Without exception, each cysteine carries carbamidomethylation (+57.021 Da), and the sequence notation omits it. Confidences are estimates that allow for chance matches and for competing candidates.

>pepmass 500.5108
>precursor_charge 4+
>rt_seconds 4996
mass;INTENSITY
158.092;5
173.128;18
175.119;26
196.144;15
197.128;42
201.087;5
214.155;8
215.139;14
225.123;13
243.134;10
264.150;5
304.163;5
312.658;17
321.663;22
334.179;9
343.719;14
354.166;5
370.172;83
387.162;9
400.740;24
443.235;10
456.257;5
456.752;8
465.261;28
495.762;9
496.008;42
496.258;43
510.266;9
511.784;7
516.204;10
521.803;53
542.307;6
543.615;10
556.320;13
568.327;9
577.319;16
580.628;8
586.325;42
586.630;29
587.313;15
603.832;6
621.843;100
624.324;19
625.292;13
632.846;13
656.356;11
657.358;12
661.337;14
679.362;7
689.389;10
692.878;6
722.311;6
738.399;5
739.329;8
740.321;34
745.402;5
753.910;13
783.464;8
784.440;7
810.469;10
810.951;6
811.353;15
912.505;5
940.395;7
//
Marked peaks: 158.092: y1-NH3; 175.119: y1; 201.087: AE internal; 214.155: a2; 215.139: LE-CO internal; 225.123: b2-NH3; 243.134: LE internal; 264.150: b4++; 304.163: y2; 312.658: b5-H2O++; 321.663: b5++; 343.719: y5++; 354.166: b3-NH3; 370.172: b6-H2O++; 387.162: RDN[Deamidated] internal; 400.740: y6++; 443.235: y3-NH3; 456.257: y7-H2O++; 456.752: y7-NH3++; 465.261: y7++; 496.008: p-H2O++++; 496.258: p-NH3++++; 510.266: b4-NH3; 516.204: ERDN[Deamidated] internal; 521.803: y8++; 543.615: y13+++; 556.320: y4-NH3; 577.319: y9-H2O++; 586.325: y9++; 586.630: y14+++; 621.843: y10++; 624.324: y15+++; 625.292: b5-NH3; 679.362: y11++; 739.329: b6-H2O; 740.321: b6-NH3; 811.353: b7-NH3; 940.395: b8-NH3
ID: QLERDN[Deamidated]AELENLIRER
Match probability: 0.85
Competing matches: Q[Deamidated]LERDNAELENLIRER (confidence 0.15)
Localization is not certain.
Mods: deamidation on N6; Theoretical neutral mass: 1998.0130 Da; Precursor mass error: +0.5 ppm; Bonds covered: 13 of 15; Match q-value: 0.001

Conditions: Derived from Homo sapiens. The study examines how the hair proteome varies between body locations (head, arm, pubic) and whether this affects detection of genetically variant peptides used for protein-based human identification. Single one-inch hairs from three individuals, four replicate hairs per body location, were analysed by bottom-up proteomics, including one replicate set prepared by protein/DNA co-extraction. Conditions of this sample: material: hair. Proteins were cut into peptides with trypsin. Instrument: Q Exactive, HCD.